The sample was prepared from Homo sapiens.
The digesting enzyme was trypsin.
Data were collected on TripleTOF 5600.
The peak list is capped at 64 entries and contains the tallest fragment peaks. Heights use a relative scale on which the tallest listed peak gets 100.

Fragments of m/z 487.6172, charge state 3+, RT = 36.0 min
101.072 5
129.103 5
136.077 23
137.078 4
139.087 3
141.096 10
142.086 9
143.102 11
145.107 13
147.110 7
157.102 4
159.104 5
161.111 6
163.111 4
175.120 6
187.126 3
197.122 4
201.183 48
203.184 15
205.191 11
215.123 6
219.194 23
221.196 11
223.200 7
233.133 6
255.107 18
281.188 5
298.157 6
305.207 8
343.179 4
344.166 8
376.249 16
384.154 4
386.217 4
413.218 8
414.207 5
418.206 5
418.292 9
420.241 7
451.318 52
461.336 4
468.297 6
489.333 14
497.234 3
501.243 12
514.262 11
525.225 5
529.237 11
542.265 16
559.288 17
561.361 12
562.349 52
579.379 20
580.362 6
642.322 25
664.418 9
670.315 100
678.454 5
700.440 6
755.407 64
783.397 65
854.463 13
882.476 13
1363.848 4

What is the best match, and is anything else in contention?
#1 [Acetyl]-VDREQLVQK[iTRAQ8plex] - 99%

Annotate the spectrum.
101.072 is Imm-Q; 142.086 is b1; 413.218 is b3; 451.318 is y1; 514.262 is a4; 525.225 is b4-NH3; 529.237 is internal DREQ; 542.265 is b4; 562.349 is y2-NH3; 579.379 is y2; 642.322 is a5; 670.315 is b5; 678.454 is y3; 755.407 is a6; 783.397 is b6; 882.476 is b7